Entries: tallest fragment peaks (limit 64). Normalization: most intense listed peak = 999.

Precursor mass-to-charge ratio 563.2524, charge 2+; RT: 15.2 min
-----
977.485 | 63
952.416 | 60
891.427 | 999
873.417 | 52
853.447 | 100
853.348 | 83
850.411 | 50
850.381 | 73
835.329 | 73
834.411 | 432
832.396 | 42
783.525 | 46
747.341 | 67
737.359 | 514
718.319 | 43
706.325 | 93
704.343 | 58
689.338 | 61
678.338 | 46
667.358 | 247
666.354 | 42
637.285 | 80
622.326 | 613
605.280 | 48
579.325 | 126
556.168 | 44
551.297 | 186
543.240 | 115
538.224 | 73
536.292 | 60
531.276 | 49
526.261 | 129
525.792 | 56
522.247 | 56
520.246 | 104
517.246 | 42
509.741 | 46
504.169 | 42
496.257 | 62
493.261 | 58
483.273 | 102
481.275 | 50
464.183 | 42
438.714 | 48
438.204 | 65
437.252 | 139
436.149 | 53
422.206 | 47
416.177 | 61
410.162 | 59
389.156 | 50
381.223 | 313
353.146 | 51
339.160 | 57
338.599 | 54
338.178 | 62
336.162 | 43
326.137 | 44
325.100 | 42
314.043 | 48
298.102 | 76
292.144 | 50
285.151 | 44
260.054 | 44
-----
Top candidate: SM[Oxidation]GPDANVYR - secure
Formula: C46H72N14O17S; Monoisotopic mass: 1124.4921 Da; Mass error: -1.6 ppm; Explained intensity: 45%; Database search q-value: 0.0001; Protein: NAD(P)(+)--arginine ADP-ribosyltransferase (LOC110534351, A0A8C7P647); Location: 144-153; Measured neutral mass: 1124.490 Da; Residues the ladder does not order: S1-M2, Y9-R10
Explained peaks:
338.178	y2
389.156	b4
437.252	y3
504.169	b5
551.297	y4
622.326	y5
737.359	y6
834.411	y7
873.417	y8-H2O
891.427	y8

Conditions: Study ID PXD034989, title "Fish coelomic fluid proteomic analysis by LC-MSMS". Protein digestion was performed with trypsin. Source instrument: timsTOF Pro.